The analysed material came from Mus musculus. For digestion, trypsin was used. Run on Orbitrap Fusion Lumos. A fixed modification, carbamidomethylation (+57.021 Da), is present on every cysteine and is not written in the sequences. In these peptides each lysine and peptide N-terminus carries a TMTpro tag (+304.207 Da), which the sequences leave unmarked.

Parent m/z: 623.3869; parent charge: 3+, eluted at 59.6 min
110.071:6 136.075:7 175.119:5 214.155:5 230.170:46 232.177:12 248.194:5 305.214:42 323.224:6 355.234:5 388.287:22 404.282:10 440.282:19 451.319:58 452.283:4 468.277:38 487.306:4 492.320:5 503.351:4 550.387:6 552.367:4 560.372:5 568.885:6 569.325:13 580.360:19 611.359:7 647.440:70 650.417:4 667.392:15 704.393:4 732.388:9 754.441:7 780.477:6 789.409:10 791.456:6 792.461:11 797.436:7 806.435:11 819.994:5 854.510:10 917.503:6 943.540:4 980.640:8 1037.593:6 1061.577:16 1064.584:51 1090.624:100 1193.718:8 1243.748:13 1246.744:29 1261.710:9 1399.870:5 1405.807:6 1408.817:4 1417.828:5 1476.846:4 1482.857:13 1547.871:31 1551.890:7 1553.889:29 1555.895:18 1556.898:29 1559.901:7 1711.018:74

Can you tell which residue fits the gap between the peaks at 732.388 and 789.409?
Taking the difference yields 57.021, in agreement with glycine (G), residue mass 57.021.

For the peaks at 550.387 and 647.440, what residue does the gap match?
Gap 97.053: proline (P), residue mass 97.053.

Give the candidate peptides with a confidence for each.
{"YTYGKPVK": "confident, 99%"}

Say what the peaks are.
647.440 (y3) | 451.319 (y1) | 305.214 (whole tag) | 468.277 (b1) | 440.282 (a1) | 569.325 (b2) | 789.409 (b4) | 732.388 (b3) | 611.359 (b5(2+)) | 754.441 (int(TYGK)) | 136.075 (imm Y) | 550.387 (y2) | 568.885 (y5(2+)) | 560.372 (y5-NH3(2+)) | 1417.828 (b7) | 704.393 (a3) | 650.417 (y6(2+))

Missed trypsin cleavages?
Missed sites: 0.